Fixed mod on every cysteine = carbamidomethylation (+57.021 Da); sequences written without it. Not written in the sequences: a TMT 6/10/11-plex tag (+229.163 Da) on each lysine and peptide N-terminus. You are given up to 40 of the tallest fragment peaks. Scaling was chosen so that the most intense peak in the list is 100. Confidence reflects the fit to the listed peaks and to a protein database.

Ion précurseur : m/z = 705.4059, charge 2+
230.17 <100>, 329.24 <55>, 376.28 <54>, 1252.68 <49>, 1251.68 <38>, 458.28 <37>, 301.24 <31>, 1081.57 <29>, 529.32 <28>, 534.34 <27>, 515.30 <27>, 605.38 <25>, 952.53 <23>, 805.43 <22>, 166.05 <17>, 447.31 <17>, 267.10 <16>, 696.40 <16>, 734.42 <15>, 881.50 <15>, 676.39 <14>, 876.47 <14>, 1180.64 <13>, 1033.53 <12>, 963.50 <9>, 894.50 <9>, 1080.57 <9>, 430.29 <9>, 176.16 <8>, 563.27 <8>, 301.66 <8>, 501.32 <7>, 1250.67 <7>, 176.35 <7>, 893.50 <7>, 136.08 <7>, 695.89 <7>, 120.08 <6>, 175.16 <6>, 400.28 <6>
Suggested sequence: VEAFEASAK [0.99]
Chemical formula: C58[13C]8H106N12[15N]2O19
Calculated mass: 1408.7968 Da
Error: +0.3 ppm
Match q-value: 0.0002
Protein's organism: Oceanidesulfovibrio marinus
Measured neutral mass: 1408.797 Da
Stretches of unproven order: none
Fragment matches:
230.17 <100> (intact tag), 329.24 <55> (b1), 376.28 <54> (y1), 1252.68 <49> (?), 1251.68 <38> (?), 458.28 <37> (b2), 301.24 <31> (a1), 1081.57 <29> (y8), 529.32 <28> (b3), 534.34 <27> (y3), 515.30 <27> (?), 605.38 <25> (y4), 952.53 <23> (y7), 805.43 <22> (b5), 166.05 <17> (?), 447.31 <17> (y2), 267.10 <16> (?), 696.40 <16> (precursor-H2O 2+), 734.42 <15> (y5), 881.50 <15> (y6), 676.39 <14> (b4), 876.47 <14> (b6), 1180.64 <13> (?), 1033.53 <12> (?), 963.50 <9> (b7), 894.50 <9> (?), 1080.57 <9> (?), 430.29 <9> (a2), 176.16 <8> (?), 563.27 <8> (?), 301.66 <8> (?), 501.32 <7> (a3), 1250.67 <7> (?), 176.35 <7> (?), 893.50 <7> (?), 136.08 <7> (?), 695.89 <7> (?), 120.08 <6> (immonium F), 175.16 <6> (?), 400.28 <6> (?)

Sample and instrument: The material is from Oceanidesulfovibrio marinus. The sample: run type: fraction series; strain: CS1; material: cells. The enzyme used for digestion was trypsin. Instrument: Q Exactive Plus, HCD.